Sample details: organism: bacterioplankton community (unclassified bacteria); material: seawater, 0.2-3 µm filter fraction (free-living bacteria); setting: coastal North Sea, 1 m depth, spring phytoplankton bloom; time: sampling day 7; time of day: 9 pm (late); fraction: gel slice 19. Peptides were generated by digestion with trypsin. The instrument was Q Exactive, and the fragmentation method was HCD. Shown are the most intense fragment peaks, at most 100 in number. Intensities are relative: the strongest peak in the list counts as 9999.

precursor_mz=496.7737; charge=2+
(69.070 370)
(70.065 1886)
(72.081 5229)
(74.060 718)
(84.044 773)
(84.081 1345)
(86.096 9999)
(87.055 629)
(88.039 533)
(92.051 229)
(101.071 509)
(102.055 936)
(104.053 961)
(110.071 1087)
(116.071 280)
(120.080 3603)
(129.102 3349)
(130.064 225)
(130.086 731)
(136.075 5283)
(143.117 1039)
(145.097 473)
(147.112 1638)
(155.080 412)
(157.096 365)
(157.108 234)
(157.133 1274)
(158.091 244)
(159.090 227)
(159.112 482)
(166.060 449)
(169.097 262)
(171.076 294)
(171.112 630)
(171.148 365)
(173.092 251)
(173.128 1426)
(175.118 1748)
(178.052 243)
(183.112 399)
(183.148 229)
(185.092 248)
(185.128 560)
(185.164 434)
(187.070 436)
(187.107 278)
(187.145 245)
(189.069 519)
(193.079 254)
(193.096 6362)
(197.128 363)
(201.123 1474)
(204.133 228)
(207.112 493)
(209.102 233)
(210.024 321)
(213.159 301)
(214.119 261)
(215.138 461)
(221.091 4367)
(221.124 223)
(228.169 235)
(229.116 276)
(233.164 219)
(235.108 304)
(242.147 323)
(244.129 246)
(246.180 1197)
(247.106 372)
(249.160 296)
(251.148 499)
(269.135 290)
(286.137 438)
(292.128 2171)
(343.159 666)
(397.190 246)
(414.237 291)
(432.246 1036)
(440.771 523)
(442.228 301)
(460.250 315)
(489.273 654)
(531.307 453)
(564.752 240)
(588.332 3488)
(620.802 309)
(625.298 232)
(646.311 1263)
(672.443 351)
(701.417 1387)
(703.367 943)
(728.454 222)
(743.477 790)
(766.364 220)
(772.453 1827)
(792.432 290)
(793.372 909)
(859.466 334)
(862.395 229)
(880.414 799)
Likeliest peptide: GYALGVGEVK 0.99
Modified residues: none; Chemical formula: C45H73N11O14; Theoretical neutral mass: 991.5338 Da; Intensity explained: 64%; Bond coverage: 7 of 9; Precursor neutral mass: 991.533 Da
Annotated peaks: Imm-V (72.081); Imm-E-H2O (84.044); Imm-K-NH3 (84.081); Imm-L/I (86.096); Imm-E (102.055); y1-H2O (129.102); y1-NH3 (130.086); Imm-Y (136.075); internal LG-CO (143.117); y1 (147.112); internal GV (157.096); internal AL-CO (157.133); internal LG (171.112); internal AL (185.128); internal GE (187.070); a2 (193.096); internal EV-CO (201.123); internal YA-CO (207.112); internal GVG (214.119); b2 (221.091); y2-H2O (228.169); internal EV (229.116); internal YA (235.108); internal ALG (242.147); y2 (246.180); internal VGE (286.137); b3 (292.128); internal GVGE (343.159); y4-H2O (414.237); y4 (432.246); y5 (531.307); y6 (588.332); y7 (701.417); y8 (772.453)